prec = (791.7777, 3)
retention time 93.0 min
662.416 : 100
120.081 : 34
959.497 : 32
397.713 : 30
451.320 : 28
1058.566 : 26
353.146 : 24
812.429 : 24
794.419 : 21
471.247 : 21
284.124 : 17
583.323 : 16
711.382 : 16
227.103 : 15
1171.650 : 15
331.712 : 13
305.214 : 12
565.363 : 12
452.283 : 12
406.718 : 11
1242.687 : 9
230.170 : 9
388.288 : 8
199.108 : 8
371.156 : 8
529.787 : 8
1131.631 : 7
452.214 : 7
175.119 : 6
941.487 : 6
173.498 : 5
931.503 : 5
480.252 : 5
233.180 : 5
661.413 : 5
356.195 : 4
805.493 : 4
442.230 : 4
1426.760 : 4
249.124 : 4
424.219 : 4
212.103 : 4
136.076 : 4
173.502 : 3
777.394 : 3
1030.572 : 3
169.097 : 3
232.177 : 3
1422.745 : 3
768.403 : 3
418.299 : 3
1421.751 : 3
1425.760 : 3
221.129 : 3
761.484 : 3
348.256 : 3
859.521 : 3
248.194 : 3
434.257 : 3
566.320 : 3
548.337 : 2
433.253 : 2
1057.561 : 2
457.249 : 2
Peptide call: [+304.2071]-FMQTFVLAPEGSVPNK[+304.2071] (99%)
Theoretical neutral mass: 2372.3059 Da
Explained intensity: 69%
Bonds covered: 12 of 15
Precursor neutral mass: 2372.311 Da
Stretches of unproven order: P9-S12
Labelled peaks:
ion	m/z
y3	662.416
F immonium	120.081
b5	959.497
y1	451.320
b6	1058.566
b4	812.429
b4-18	794.419
internal PEG	284.124
b2	583.323
b3	711.382
internal PE	227.103
b7	1171.650
y3^2	331.712
intact tag	305.214
y2	565.363
b1	452.283
b8	1242.687
internal PE-28	199.108
internal PEGS	371.156
y8	1131.631
b5-18	941.487
a5	931.503
internal TF	249.124
internal PN	212.103
a6	1030.572
internal AP	169.097
internal TF-28	221.129
y4	761.484
y8^2	566.320
y2-17	548.337

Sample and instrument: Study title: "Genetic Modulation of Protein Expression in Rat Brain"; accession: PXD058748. Species of origin: Rattus norvegicus. Experimental condition: material: whole brain. Digestion of the proteins employed trypsin. Acquired on Orbitrap Fusion with HCD.